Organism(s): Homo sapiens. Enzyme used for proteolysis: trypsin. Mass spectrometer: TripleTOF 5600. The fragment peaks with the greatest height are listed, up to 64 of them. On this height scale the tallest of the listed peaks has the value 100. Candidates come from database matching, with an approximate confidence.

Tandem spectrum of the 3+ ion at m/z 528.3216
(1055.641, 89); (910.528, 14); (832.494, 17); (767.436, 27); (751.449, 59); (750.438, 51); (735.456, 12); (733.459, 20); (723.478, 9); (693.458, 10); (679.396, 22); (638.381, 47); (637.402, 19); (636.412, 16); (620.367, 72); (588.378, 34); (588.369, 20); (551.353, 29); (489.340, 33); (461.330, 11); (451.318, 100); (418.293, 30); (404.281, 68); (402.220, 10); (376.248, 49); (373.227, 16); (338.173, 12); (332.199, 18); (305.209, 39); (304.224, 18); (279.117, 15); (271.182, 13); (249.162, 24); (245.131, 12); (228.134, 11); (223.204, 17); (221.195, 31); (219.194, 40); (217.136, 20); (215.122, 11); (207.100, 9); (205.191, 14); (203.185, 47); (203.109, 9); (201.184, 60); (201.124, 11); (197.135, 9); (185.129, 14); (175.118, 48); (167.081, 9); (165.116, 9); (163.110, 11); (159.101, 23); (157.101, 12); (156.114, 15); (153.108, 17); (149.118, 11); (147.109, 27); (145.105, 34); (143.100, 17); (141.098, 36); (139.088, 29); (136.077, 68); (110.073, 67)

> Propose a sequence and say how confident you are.
1. [+304.2054]-VFSIPFHK[+304.2054]: 99%

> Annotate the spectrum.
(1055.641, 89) ?; (910.528, 14) ?; (832.494, 17) y4; (767.436, 27) ?; (751.449, 59) ?; (750.438, 51) ?; (735.456, 12) y3; (733.459, 20) b4-H2O; (723.478, 9) ?; (693.458, 10) ?; (679.396, 22) ?; (638.381, 47) b3; (637.402, 19) ?; (636.412, 16) ?; (620.367, 72) b3-H2O; (588.378, 34) y2; (588.369, 20) ?; (551.353, 29) b2; (489.340, 33) ?; (461.330, 11) ?; (451.318, 100) y1; (418.293, 30) ?; (404.281, 68) b1; (402.220, 10) ?; (376.248, 49) ?; (373.227, 16) ?; (338.173, 12) ?; (332.199, 18) ?; (305.209, 39) ?; (304.224, 18) ?; (279.117, 15) ?; (271.182, 13) ?; (249.162, 24) ?; (245.131, 12) ?; (228.134, 11) ?; (223.204, 17) ?; (221.195, 31) ?; (219.194, 40) ?; (217.136, 20) ?; (215.122, 11) ?; (207.100, 9) ?; (205.191, 14) ?; (203.185, 47) ?; (203.109, 9) ?; (201.184, 60) ?; (201.124, 11) ?; (197.135, 9) ?; (185.129, 14) ?; (175.118, 48) ?; (167.081, 9) ?; (165.116, 9) ?; (163.110, 11) ?; (159.101, 23) ?; (157.101, 12) ?; (156.114, 15) ?; (153.108, 17) ?; (149.118, 11) ?; (147.109, 27) ?; (145.105, 34) ?; (143.100, 17) ?; (141.098, 36) ?; (139.088, 29) ?; (136.077, 68) ?; (110.073, 67) Imm-H

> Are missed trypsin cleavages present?
None.

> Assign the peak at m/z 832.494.
m/z 832.494 is assigned as y4, that is, the last 4 residues (PFHK), charge 1+.

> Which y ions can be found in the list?
y1, y2, y3 and y4.

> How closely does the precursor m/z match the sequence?
Theoretical m/z 528.3237; mass error -4.0 ppm.